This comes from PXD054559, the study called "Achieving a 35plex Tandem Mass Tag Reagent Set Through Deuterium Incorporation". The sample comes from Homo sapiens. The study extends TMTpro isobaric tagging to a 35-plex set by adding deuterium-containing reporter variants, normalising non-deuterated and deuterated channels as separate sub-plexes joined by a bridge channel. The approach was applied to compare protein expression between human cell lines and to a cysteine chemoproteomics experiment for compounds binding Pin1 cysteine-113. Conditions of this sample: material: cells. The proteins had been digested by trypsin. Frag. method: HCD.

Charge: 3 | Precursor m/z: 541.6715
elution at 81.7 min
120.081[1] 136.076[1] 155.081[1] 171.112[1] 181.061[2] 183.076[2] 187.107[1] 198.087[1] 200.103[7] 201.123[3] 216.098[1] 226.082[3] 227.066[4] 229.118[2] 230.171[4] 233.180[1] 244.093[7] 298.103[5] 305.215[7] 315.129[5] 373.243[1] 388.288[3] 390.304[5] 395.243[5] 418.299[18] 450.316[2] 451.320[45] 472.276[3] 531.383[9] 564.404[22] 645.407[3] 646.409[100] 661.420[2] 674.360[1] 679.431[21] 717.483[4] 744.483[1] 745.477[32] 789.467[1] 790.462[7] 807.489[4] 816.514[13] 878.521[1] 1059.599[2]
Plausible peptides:
- (+304.21)-ILDVAQDLK(+304.21) [0.99]
Calculated mass: 1621.9900 Da
Precursor mass error: +1.6 ppm
Bonds covered: 8 of 8
Taxon: Homo sapiens
Annotation: b(3) 646.409, y(1) 451.320, b(4) 745.477, y(2) 564.404, y(3) 679.431, b(1) 418.299, b(5) 816.514, b(2) 531.383, QD internal 244.093, y(4)-NH3 790.462, intact tag 305.215, AQ internal 200.103, AQD internal 315.129, a(1) 390.304, y(4)-H2O++ 395.243, a(4) 717.483, y(4) 807.489, LD-CO internal 201.123, b(7) 1059.599, LD internal 229.118, y(3)-H2O 661.420, QD-CO internal 216.098, VA internal 171.112, y(5) 878.521